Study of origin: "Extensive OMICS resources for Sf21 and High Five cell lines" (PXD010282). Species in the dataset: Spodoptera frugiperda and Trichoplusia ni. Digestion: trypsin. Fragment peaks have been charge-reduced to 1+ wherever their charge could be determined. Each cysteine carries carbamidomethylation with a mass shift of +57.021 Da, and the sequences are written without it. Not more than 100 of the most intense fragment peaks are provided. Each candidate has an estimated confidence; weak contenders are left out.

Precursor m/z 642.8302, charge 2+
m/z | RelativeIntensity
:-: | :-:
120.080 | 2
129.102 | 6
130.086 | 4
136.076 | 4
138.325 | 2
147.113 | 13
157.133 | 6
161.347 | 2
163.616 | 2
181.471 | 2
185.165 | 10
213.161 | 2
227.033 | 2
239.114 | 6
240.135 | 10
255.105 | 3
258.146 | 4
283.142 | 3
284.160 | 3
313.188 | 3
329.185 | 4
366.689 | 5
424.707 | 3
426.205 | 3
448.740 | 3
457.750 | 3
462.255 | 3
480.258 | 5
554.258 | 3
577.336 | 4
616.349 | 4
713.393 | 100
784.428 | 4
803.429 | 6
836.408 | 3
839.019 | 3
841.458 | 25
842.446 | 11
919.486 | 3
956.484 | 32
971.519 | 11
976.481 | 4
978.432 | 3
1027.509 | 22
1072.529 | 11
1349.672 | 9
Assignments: b3-H2O 240.135, b3 258.146, GAPG internal 283.142, b4 329.185, b5-H2O 426.205, b7-H2O 554.258, y6 616.349, y7 713.393, y8 784.428, y9 841.458, y10 956.484, y11 1027.509
Assignment: GSLADGAPGSSPLR, 0.90
Modified residues: none; Chemical formula: C53H89N17O20; Theoretical neutral mass: 1283.6470 Da; Precursor error: -0.9 ppm; Intensity explained: 57%; Bonds covered: 6 of 13; Source protein: Probable malonyl-CoA-acyl carrier protein transacylase, mitochondrial (LOC113500975, A0A7E5WAP3); Location: 23-36; Precursor neutral mass: 1283.646 Da; Stretches of unproven order: G1-L3, G9-R14